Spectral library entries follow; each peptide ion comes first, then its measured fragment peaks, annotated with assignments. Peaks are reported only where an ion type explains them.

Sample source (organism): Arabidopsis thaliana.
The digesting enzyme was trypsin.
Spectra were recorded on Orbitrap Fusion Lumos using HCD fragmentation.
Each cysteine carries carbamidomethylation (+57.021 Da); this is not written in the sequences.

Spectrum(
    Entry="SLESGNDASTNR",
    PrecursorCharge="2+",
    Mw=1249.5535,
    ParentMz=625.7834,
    peaks=[(173.1284,100,"a2"),(921.4047,67,"y9"),(1050.4464,51,"y10"),(201.1233,50,"b2"),(834.3734,32,"y8"),(477.2444,28,"y4"),(548.2815,22,"y5"),(663.3112,16,"y6"),(777.3471,15,"y7"),(175.1186,11,"y1")]
)
Estimated confidence: almost certain